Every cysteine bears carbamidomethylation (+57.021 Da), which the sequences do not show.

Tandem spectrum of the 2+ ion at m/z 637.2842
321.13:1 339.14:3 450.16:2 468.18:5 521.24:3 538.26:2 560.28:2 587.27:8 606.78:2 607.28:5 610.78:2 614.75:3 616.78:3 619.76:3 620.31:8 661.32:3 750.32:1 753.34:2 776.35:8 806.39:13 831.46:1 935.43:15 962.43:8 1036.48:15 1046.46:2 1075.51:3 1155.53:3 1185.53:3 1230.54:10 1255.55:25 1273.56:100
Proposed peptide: [Carbamyl]-GHTEWVSCVR
Confidence: fairly high, 90%
Modifications: carbamylation on the N-terminus
Share of listed intensity explained: 67%
Backbone bonds with an ion: 6 of 9
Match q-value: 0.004
Source protein: Guanine nucleotide-binding protein subunit beta-like protein (PDIGIT_LOCUS3301, A0A9W4U5K9)
Protein positions: 146-155
Organism: Periconia digitata
Neutral mass: 1272.554 Da
Order not fixed by the main ion series: S7-R10
What each peak is:
* 521.24 = y4
* 620.31 = y5
* 806.39 = y6
* 935.43 = y7
* 1036.48 = y8
* 587.27 = y9^2
* 339.14 = b3
* 468.18 = b4
* 1155.53 = y9-H2O
* 321.13 = b3-H2O
* 450.16 = b4-H2O
* 1273.56 = precursor

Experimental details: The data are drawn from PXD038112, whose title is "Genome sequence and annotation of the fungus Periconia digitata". Sample origin: Periconia digitata. The digest was prepared with trypsin. The instrument in this experiment was timsTOF Pro.